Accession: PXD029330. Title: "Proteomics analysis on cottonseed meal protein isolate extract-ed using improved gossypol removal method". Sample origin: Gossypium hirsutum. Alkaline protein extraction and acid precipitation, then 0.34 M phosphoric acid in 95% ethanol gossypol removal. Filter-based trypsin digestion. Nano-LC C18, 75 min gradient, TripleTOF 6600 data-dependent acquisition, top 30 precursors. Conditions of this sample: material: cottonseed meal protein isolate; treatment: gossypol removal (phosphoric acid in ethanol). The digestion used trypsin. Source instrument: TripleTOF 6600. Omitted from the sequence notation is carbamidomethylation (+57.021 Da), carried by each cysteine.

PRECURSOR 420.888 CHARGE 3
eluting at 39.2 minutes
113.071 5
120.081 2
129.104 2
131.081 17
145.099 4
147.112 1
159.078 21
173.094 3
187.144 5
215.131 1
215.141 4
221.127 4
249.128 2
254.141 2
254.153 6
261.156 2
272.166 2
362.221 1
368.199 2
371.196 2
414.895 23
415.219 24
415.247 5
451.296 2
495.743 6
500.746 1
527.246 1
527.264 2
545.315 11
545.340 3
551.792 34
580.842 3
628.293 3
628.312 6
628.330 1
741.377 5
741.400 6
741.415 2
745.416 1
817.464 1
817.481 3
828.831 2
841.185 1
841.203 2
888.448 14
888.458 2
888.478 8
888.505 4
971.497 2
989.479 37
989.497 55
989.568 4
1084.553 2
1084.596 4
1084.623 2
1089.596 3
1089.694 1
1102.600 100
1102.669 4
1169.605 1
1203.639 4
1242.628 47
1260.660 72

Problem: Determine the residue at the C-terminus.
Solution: Lysine [K].

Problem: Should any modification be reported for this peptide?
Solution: No, nothing to report.

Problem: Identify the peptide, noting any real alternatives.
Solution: GTLTFLTHENK (confidence 0.90)

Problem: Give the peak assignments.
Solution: 1102.600 (y9) | 1260.660 (parent) | 989.497 (y8) | 551.792 (y9++) | 415.219 (parent-NH3+++) | 414.895 (parent-H2O+++) | 159.078 (b2) | 131.081 (y2++) | 628.312 (y5) | 254.153 (b3-H2O) | 741.400 (y6) | 187.144 (internal TL-CO) | 1203.639 (y10) | 1084.596 (y9-H2O) | 215.141 (internal TL) | 261.156 (y2) | 368.199 (y9+++) | 971.497 (y8-H2O) | 120.081 (imm. F) | 527.264 (y4) | 371.196 (y6++) | 888.458 (y7) | 129.104 (y1-H2O) | 147.112 (y1)